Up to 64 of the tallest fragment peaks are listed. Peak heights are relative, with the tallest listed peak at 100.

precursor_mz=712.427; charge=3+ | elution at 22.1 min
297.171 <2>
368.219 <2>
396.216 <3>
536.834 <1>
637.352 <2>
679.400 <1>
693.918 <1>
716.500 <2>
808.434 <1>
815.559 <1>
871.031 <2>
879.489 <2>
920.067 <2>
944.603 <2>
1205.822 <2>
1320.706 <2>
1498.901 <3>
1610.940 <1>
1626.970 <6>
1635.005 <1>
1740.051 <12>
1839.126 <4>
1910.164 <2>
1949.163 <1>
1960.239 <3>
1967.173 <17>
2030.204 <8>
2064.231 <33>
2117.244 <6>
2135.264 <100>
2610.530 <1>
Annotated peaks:
| m/z | ion |
|---|---|
| 396.216 | b5 |
| 536.834 | y9²⁺ |
| 637.352 | b7 |
| 716.500 | y6 |
| 815.559 | y7 |
| 879.489 | b9 |
| 920.067 | y16²⁺ |
| 944.603 | y8 |
| 1320.706 | b13 |
| 1498.901 | y13 |
| 1626.970 | y14 |
| 1740.051 | y15 |
| 1839.126 | y16 |
| 1910.164 | y17 |
| 1949.163 | y18-H2O |
| 1967.173 | y18 |
| 2030.204 | b19 |
| 2064.231 | y19 |
| 2135.264 | p |
Best hit: APGAVLQIEALQEVLKKLKS (99%)
Modified residues: none; Molecular formula: C97H171N25O28; Intensity explained: 89%; Backbone bonds with an ion: 13 of 19; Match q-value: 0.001

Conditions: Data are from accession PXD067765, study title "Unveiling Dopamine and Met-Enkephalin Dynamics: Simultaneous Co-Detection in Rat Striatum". The origin of the sample is Rattus norvegicus. Fast-scan cyclic voltammetry at carbon microelectrodes was used to co-detect dopamine and met-enkephalin release in rat striatal slices under electrical stimulation of varying parameters. Peptides released from slices were captured on C18 microbeads and analysed by mass spectrometry to validate the enkephalin signals. Sample conditions: material: striatal slice releasate; extract: C18 microbead capture. Digestion protocol: none (no protease). Analysis was carried out on timsTOF Pro 2.